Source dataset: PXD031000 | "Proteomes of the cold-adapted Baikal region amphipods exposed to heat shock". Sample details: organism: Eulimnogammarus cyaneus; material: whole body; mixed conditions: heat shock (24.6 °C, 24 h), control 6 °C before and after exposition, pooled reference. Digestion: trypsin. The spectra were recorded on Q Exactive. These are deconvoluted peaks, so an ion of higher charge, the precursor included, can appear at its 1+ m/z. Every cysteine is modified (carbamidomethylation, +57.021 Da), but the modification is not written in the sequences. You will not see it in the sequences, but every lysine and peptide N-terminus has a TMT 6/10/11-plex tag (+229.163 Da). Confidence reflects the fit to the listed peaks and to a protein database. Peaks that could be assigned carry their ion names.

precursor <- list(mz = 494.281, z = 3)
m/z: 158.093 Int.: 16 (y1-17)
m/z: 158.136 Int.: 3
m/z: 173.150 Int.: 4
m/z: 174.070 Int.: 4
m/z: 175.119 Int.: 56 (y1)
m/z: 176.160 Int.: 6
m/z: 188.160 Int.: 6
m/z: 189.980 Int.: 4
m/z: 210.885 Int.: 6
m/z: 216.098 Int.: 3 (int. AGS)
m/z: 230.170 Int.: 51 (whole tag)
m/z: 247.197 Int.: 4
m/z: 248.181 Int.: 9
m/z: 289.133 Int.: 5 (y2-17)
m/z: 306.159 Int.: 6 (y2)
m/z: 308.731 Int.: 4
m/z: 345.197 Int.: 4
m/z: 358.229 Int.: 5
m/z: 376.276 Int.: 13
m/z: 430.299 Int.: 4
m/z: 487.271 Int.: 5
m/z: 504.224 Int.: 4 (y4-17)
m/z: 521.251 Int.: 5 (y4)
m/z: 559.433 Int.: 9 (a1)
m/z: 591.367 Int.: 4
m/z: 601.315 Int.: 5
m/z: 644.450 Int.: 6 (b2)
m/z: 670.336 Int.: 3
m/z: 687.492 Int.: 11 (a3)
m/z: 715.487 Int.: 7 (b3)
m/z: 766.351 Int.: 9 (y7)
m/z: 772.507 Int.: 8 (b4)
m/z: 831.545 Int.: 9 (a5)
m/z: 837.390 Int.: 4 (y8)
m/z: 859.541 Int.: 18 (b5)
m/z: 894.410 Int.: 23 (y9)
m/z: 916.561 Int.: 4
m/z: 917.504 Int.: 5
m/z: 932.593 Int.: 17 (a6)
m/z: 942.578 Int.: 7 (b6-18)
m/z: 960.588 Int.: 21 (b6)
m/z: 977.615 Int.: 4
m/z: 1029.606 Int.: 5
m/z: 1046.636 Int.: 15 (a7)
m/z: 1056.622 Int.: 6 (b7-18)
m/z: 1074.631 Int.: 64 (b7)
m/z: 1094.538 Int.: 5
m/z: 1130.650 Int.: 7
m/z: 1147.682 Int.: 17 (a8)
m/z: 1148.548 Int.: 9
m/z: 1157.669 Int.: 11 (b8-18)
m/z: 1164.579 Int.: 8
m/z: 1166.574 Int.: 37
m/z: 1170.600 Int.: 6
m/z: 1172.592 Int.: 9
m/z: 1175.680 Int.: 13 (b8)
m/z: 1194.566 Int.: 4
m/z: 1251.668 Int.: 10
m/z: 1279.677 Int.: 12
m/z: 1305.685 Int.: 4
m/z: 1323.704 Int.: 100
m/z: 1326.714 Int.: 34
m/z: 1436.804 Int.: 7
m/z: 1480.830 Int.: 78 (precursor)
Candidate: KGAGSTNTMR
Reliability: 0.99
Modifications: only the fixed ones; Formula: C55[13C]8H111N17[15N]2O19S; Calculated mass: 1479.8233 Da; Share of listed intensity explained: 58%; Bonds covered: 9 of 9; Precursor neutral mass: 1479.821 Da; Residues the ladder does not order: none